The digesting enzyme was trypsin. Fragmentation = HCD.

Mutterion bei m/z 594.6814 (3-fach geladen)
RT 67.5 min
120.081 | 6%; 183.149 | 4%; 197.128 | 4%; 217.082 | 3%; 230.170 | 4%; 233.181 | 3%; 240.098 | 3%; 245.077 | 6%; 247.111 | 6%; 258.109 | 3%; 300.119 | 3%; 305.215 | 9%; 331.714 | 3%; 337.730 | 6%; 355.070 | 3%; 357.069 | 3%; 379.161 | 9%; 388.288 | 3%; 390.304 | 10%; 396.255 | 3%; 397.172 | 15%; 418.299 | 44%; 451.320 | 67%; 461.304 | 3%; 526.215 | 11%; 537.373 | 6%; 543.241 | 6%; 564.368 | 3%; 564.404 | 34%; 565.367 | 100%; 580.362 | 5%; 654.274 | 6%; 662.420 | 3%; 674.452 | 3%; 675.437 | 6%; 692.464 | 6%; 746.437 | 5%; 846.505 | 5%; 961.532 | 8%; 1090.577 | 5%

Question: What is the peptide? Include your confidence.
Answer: (+304.21)-IFPPSDEQLK(+304.21)
Estimated probability: 0.99
Other candidates: none close

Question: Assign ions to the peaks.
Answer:
120.08 → imm. F
217.08 → int(DE-CO)
240.10 → int(EQ-H2O)
245.08 → int(DE)
258.11 → int(EQ)
300.12 → int(PSD)
305.22 → tag ion
390.30 → a1
397.17 → int(PPSD)
418.30 → b1
451.32 → y1
526.22 → int(PPSDE)
537.37 → a2
564.40 → y2
565.37 → b2
654.27 → int(PPSDEQ)
662.42 → b3
674.45 → y3-H2O
675.44 → y3-NH3
692.46 → y3
846.51 → b5
961.53 → b6
1090.58 → b7

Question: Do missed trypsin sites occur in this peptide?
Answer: None were missed.